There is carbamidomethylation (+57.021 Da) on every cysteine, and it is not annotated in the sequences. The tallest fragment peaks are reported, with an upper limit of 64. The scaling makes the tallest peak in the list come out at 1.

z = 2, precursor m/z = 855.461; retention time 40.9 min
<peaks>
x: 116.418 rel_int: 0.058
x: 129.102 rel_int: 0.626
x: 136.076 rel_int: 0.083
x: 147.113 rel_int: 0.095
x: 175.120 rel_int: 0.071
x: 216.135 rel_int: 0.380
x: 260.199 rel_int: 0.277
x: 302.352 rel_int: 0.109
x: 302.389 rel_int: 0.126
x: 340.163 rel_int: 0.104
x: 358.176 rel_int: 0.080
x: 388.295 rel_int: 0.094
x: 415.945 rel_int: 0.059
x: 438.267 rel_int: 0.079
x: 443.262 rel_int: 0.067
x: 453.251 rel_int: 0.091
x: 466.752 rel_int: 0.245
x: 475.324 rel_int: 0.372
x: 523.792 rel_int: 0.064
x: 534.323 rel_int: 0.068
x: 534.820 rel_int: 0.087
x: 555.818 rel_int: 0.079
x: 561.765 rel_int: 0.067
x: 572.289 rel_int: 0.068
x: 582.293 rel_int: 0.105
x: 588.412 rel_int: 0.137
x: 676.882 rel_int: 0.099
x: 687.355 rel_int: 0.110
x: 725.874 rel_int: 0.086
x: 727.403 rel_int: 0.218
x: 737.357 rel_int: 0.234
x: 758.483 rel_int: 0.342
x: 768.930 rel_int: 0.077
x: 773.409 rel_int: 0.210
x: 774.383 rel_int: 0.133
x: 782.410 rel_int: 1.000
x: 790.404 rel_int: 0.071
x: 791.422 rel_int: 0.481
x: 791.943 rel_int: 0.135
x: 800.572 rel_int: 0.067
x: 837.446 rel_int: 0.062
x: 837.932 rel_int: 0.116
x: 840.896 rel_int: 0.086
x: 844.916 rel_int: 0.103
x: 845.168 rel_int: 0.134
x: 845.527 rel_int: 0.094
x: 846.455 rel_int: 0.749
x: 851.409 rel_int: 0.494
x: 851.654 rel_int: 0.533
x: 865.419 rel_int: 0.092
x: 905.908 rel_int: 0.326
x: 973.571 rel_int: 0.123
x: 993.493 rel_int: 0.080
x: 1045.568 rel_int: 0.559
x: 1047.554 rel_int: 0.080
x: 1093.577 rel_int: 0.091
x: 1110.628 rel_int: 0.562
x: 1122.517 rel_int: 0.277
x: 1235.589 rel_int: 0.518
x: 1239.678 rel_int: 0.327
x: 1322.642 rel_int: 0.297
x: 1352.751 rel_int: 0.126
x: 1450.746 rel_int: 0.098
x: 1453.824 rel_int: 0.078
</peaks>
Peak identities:
| m/z | ion |
|---|---|
| 147.113 | y1 |
| 260.199 | y2 |
| 388.295 | y3 |
| 475.324 | y4 |
| 588.412 | y5 |
| 973.571 | y8 |
| 1110.628 | y9 |
| 555.818 | y9^2 |
| 1239.678 | y10 |
| 1352.751 | y11 |
| 676.882 | y11^2 |
| 1453.824 | y12 |
| 727.403 | y12^2 |
| 791.422 | y14^2 |
| 358.176 | b5 |
| 737.357 | b8 |
| 865.419 | b9 |
| 993.493 | b10 |
| 1122.517 | b11 |
| 561.765 | b11^2 |
| 1235.589 | b12 |
| 1322.642 | b13 |
| 1450.746 | b14 |
| 725.874 | b14^2 |
| 782.410 | b15^2 |
| 129.102 | y1-H2O |
| 340.163 | b5-H2O |
| 453.251 | b6-H2O |
| 582.293 | b7-H2O |
| 773.409 | b15-H2O^2 |
| 846.455 | precursor-H2O^2 |
| 216.135 | int SK |
Proposed sequence: GAGATLEHQQEISKIK [firm, 99%]
Monoisotopic mass: 1708.9108 Da
Backbone bonds with an ion: 13 of 15
Neutral mass: 1708.907 Da

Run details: The origin of the sample is Homo sapiens. Experimental condition: material: cultured breast cancer cells. enzyme=trypsin. Precursors were fragmented using HCD.